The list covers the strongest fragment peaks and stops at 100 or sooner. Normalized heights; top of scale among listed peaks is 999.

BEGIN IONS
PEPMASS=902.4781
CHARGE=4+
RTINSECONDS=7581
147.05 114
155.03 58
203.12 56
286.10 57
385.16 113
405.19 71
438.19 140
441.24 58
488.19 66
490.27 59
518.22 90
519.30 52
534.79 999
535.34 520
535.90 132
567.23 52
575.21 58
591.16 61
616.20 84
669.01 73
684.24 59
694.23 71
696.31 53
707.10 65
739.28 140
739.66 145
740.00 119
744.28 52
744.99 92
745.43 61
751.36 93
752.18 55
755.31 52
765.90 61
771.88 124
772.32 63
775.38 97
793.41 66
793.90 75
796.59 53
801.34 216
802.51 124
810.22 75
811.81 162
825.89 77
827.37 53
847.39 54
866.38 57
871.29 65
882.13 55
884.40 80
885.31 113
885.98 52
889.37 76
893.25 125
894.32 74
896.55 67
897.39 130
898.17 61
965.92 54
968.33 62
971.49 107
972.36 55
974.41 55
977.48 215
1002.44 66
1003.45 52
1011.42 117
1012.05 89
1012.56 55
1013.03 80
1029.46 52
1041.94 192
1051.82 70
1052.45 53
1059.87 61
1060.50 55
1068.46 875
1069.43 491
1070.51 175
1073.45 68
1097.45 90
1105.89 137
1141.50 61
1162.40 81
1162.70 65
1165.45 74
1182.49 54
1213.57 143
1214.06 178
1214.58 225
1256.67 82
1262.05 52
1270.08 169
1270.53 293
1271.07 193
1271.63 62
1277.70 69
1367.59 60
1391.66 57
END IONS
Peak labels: 488.19: y5, 616.20: y6, 744.28: y7, 801.34: y8, 971.49: y10, 1068.46: y11, 534.79: y11 2+, 1391.66: y14, 744.99: y15 2+, 567.23: b6, 1011.42: b20 2+, 1214.06: b24 2+, 1270.53: b25 2+, 897.39: y9-NH3, 1277.70: y13-NH3, 802.51: y8 iso1, 972.36: y10 iso1, 1069.43: y11 iso1
Possible peptides:
* APLLGDGPR[Dimethyl]APFNQEGQSTGPPPLIPGLGQQGAQGR	0.30
* other	0.70
Precursor neutral mass: 3605.883 Da

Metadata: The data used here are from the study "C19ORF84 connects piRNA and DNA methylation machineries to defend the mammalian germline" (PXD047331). The biological source of the sample is Mus musculus. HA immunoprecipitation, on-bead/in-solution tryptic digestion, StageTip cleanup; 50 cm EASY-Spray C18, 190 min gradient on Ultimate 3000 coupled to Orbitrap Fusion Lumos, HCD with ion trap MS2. Cleaved with trypsin. Acquisition: HCD on Orbitrap Fusion Lumos. The fragment scans are low resolution (about ±0.5 m/z).